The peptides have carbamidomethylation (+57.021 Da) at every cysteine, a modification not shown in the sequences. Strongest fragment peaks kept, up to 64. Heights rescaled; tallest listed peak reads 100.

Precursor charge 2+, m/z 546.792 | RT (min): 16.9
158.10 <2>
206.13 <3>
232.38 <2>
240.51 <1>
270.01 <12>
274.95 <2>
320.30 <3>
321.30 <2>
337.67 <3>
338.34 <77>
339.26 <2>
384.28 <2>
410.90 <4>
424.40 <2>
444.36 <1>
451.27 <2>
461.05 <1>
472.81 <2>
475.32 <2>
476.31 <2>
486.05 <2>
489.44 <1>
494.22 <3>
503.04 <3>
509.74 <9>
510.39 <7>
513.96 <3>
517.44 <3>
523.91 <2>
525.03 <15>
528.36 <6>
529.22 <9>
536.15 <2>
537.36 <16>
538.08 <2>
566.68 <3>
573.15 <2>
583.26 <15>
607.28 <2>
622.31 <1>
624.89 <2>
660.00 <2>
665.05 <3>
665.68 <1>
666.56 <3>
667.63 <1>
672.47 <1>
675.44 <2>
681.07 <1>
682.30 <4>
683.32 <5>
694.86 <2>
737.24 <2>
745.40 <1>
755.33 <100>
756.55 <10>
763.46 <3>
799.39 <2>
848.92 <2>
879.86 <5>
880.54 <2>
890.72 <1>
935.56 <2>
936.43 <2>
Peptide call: RIVVDGDYR (fairly high, 95%)
Calculated monoisotopic mass: 1091.5724 Da | Explained intensity: 56% | Backbone bonds with an ion: 3 of 8 | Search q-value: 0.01 | Source protein: Thioredoxin reductase (C8U37_106132, A0A2T5IMF8) | Residues: 87-95 | Taxon: Trichococcus patagoniensis | Residues whose order the peaks leave open: R1-I2, V3-D5, G6-D7, Y8-R9
Identified fragments: b2 = 270.01 | y2 = 338.34 | parent-H2O++ = 537.36 | b5 = 583.26 | y5-H2O = 607.28 | b7 = 755.33

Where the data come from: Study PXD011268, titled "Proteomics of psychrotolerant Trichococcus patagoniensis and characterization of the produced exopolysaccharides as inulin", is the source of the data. Sample organism: Trichococcus patagoniensis. Experimental condition: strain: DSM 18806T; material: cells; treatment: growth at 30 °C; extract: French press lysate, in-gel tryptic digest; fraction: gel slice c. Digestion of the proteins employed trypsin. Acquisition: CID on LTQ Orbitrap. Fragments were measured at unit resolution, so match them within 0.5 m/z.